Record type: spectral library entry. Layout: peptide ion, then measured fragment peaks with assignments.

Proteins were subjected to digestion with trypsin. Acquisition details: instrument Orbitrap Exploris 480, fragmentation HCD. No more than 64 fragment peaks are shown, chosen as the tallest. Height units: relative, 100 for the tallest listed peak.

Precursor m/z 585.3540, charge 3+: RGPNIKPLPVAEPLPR
120.081 <3>
129.102 <23>
169.134 <4>
183.149 <7>
197.129 <3>
211.145 <2>
215.139 <4>
222.125 <4>
239.151 <16>
240.134 <17>
254.161 <4> (y2-18)
293.161 <3>
311.171 <5>
322.187 <4>
328.195 <3>
355.162 <5>
373.173 <2>
382.233 <6> (b7(2+))
403.246 <15>
424.779 <4>
425.218 <5>
426.195 <6>
438.775 <9> (b8(2+))
439.759 <10> (y8(2+))
454.231 <7>
468.245 <3>
472.238 <3>
482.309 <9> (y4)
485.251 <14>
492.264 <7>
493.756 <2>
494.249 <6>
498.269 <5>
500.300 <11>
502.763 <7>
503.258 <8>
510.315 <5> (a5)
521.273 <9>
522.837 <3>
537.231 <2>
538.312 <7> (b5)
555.241 <3>
555.338 <4>
567.315 <5>
567.785 <6>
576.297 <89>
576.793 <100>
598.335 <13>
611.354 <3> (y5)
666.406 <11> (b6)
667.421 <2>
668.319 <2>
682.395 <11> (y6)
701.362 <2>
727.379 <17>
779.489 <2>
781.464 <4> (y7)
842.406 <19>
848.552 <4> (a8)
876.545 <9> (b8)
878.512 <23> (y8)
913.443 <52>
1041.537 <2>
1088.648 <7> (y10)
Probability correct: 0.99

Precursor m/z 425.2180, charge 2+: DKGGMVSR
110.072 <1>
120.082 <3>
129.103 <45>
175.120 <4> (y1)
184.109 <4>
198.125 <2>
199.110 <1>
209.093 <11>
214.120 <1>
226.120 <16> (b2-18)
227.100 <2>
244.131 <7> (b2)
245.126 <2> (y2-17)
246.093 <1> (int. GGM)
253.133 <1>
262.152 <2> (y2)
266.117 <1>
283.142 <2> (b3-18)
286.682 <1>
344.197 <1> (y3-17)
359.191 <4> (y7-17(2+))
361.221 <4> (y3)
367.704 <14> (y7(2+))
372.697 <6>
407.208 <1>
407.700 <4>
416.215 <7> (precursor-18(2+))
416.708 <7> (precursor-17(2+))
492.263 <3> (y4)
549.283 <14> (y5)
588.297 <2> (y6-18)
589.284 <2> (y6-17)
596.391 <1>
606.306 <100> (y6)
Probability correct: 0.99

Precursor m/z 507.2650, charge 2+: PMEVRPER
110.072 <13>
112.087 <13> (R-17 immonium)
120.081 <6>
129.103 <69>
129.115 <7> (R immonium)
130.087 <7>
133.061 <6>
136.076 <15>
153.103 <34>
157.135 <10>
175.120 <92> (y1)
199.182 <51>
200.141 <10>
201.107 <51> (a2)
207.115 <9>
221.130 <12>
227.177 <29>
229.101 <28> (b2)
230.115 <10>
235.110 <9>
316.172 <16>
328.698 <100> (y5(2+))
358.142 <21> (b3)
393.219 <11> (y6(2+))
399.741 <8>
401.217 <35> (y3)
423.242 <7>
443.227 <7>
458.740 <21> (y7(2+))
463.734 <6>
474.269 <21>
477.252 <11>
482.276 <6> (int. EVRP)
486.256 <10>
489.764 <35>
494.272 <16>
498.265 <28> (precursor-18(2+))
498.754 <80> (precursor-17(2+))
538.793 <10>
539.300 <12>
540.293 <14> (y4-17)
556.316 <20>
557.316 <31> (y4)
596.301 <15>
613.323 <19>
631.337 <30>
639.357 <25> (y5-17)
644.838 <6>
656.387 <9> (y5)
660.829 <31>
673.337 <13>
725.398 <16>
743.408 <7>
744.418 <8>
768.405 <55> (y6-17)
785.431 <22> (y6)
786.423 <18>
811.414 <21> (a7)
829.362 <7>
839.413 <50> (b7)
856.440 <16>
857.426 <38>
899.443 <57> (y7-17)
916.471 <15> (y7)
Probability correct: 0.99